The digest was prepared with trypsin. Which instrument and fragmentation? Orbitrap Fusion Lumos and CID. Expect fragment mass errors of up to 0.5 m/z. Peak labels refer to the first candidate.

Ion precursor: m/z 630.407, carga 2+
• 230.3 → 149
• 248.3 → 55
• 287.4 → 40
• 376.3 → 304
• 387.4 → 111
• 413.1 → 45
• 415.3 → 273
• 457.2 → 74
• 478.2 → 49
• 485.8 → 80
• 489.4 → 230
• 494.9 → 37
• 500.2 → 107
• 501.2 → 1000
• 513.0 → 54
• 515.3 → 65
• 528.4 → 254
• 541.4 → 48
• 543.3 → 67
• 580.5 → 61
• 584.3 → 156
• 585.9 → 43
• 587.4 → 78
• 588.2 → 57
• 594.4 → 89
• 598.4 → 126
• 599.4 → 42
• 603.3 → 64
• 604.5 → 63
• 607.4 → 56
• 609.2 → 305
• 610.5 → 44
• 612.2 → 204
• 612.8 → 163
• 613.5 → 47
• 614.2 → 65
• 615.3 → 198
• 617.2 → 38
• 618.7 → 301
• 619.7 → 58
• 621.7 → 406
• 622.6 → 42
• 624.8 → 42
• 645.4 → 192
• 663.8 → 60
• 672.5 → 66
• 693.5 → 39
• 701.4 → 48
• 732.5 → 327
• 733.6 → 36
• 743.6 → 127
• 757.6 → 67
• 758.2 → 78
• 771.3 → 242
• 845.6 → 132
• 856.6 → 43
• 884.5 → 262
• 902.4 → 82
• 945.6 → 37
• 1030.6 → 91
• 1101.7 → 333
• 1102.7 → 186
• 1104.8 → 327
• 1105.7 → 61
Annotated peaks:
376.3 → y1
387.4 → a2
415.3 → b2
489.4 → y2
500.2 → a3
528.4 → b3
587.4 → a4
598.4 → b4-NH3
599.4 → b4-NH3 isotope
615.3 → b4
621.7 → precursor-H2O++
645.4 → y4
672.5 → b5
732.5 → y5
733.6 → y5 isotope
845.6 → y6
884.5 → b7
Peptide call: (+229.16)-GQISGVIK(+229.16), confident
Chemical formula: C51[13C]8H104N12[15N]2O15
Bond coverage: 6 of 7
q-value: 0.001
Measured neutral mass: 1258.799 Da
Residues whose order the peaks leave open: G1-Q2